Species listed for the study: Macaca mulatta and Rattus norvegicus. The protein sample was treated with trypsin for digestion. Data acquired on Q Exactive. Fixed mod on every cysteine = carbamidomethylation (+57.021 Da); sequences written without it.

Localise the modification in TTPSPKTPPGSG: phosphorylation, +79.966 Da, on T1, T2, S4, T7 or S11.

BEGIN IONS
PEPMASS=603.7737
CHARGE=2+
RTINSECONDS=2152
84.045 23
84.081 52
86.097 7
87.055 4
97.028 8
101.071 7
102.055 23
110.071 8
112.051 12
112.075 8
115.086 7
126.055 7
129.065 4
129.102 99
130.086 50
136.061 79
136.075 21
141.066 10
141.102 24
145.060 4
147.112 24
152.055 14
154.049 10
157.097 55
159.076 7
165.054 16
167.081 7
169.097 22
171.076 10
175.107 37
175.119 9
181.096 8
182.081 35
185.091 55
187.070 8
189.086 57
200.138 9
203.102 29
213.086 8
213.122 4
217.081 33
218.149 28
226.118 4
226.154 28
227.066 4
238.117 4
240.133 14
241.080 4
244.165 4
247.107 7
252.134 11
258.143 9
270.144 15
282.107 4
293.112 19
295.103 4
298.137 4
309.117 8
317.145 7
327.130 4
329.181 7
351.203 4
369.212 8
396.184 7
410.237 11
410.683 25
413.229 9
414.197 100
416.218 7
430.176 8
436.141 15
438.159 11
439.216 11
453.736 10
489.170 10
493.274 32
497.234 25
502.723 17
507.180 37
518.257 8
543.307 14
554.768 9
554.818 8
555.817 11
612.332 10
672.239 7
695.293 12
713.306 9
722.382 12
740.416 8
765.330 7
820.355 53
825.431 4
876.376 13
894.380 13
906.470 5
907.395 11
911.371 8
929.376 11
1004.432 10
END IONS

The site is T7, that is, TTPSPKT(ph)PPGSG. Supporting ion data: y(8)++ at 410.683, b(6) at 612.332 and y(8) at 820.355. Fit: T7, not S4. T7, not S11, is consistent with y(4) at 317.145 and y(5) at 414.197. The ions b(2) at 203.102, y(8)++ at 410.683 and y(8) at 820.355 fit T7 and not T2.

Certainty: 99%
Peak identities:
immonium K-NH3	84.081
y(2)-H2O	145.060
a(2)	175.107
b(2)-H2O	185.091
b(2)	203.102
PPG internal	252.134
y(4)	317.145
y(5)-H2O	396.184
PSPK internal	410.237
y(8)++	410.683
y(5)	414.197
y(10)-H3PO4++	453.736
y(6)-H3PO4	497.234
y(10)++	502.723
b(6)	612.332
y(8)-H3PO4	722.382
y(8)	820.355
y(10)-H3PO4	906.470
y(9)	907.395
y(10)	1004.432